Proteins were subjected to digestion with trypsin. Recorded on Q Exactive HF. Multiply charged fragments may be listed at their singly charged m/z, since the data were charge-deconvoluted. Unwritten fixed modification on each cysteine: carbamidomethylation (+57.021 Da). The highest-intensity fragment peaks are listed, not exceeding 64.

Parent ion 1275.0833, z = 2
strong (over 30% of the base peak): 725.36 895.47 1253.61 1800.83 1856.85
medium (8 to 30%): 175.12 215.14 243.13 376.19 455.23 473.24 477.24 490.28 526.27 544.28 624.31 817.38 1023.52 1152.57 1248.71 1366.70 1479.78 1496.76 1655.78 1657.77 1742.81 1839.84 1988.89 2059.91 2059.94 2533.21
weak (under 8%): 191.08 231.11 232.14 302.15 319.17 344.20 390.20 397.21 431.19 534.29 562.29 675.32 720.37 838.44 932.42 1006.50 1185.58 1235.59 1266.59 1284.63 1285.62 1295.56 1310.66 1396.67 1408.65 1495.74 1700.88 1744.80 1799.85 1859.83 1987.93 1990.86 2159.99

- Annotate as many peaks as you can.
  {"y1": 175.12, "y2": 232.14, "y3": 319.17, "y4": 376.19, "y5": 477.24, "y6": 624.31, "y7": 725.36, "y8": 838.44, "y9": 895.47, "y10": 1023.52, "y11": 1152.57, "y12": 1253.61, "y13": 1366.70, "y14": 1495.74, "y15": 1655.78, "y16": 1742.81, "y17": 1799.85, "y18": 1856.85, "y21": 2159.99, "b2": 243.13, "b3": 390.20, "b5": 562.29, "y3-NH3": 302.15, "y10-NH3": 1006.50, "y12-H2O": 1235.59, "y18-NH3": 1839.84, "b4-H2O": 473.24, "b5-H2O": 544.28, "b6-H2O": 675.32, "a2": 215.14, "a5": 534.29, "p-NH3^2+": 1266.59}

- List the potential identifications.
  * EIFTAMGGSCELTEQGLTFTGSGR	firm, 99%

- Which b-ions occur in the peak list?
  b2, b3 and b5.

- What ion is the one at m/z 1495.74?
  m/z 1495.74 corresponds to y14, i.e. the last 14 residues (ELTEQGLTFTGSGR), charge 1+.

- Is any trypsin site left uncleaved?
  It has none.